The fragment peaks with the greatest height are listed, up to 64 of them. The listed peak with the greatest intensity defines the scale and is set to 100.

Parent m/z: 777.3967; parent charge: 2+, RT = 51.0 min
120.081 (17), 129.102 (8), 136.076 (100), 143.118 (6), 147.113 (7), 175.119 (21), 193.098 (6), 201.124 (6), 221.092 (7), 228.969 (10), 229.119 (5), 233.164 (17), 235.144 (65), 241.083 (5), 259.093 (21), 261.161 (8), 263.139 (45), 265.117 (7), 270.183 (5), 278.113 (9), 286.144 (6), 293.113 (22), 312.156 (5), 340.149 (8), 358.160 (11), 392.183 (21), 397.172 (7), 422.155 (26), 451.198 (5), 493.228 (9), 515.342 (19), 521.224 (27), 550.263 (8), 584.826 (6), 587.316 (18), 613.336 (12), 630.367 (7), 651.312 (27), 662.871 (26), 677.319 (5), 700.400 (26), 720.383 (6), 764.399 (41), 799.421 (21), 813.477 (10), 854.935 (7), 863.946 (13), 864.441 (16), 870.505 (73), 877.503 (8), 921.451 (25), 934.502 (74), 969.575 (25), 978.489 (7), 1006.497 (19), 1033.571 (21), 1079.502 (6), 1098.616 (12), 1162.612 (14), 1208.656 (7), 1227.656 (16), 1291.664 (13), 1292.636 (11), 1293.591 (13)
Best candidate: VYEEVGIITVM[+15.9949]ER
Probability correct: 0.99
Modifications: oxidation on M11
Precursor error: -1.2 ppm
Share of listed intensity explained: 69%
Cleavages seen: 10 of 12
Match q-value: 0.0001
Stretches of unproven order: V1-Y2, M11-E12
Interpreted peaks:
136.076,Y immonium
934.502,y8+
870.505,y8-CH4SO+
235.144,a2+
263.139,b2+
764.399,y6+
521.224,b4+
651.312,y5+
700.400,y6-CH4SO+
422.155,internal YEE
969.575,y9-CH4SO+
293.113,internal YE
175.119,y1+
1033.571,y9+
392.183,b3+
259.093,internal EE
587.316,y5-CH4SO+
1227.656,y11-CH4SO+
1162.612,y10+
1291.664,y11+
1098.616,y10-CH4SO+
358.160,internal EEV
493.228,a4+
340.149,internal EEV-H2O
550.263,y4+
265.117,internal YE-CO
201.124,internal TV
229.119,internal EV
451.198,y3+
677.319,b6+
241.083,internal EE-H2O
270.183,internal VGI

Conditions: Sample conditions: organism: Metallosphaera javensis; material: whole cells; treatment: none (host monoculture). Proteins were subjected to digestion with trypsin. Acquisition details: instrument Orbitrap Exploris 480, fragmentation HCD.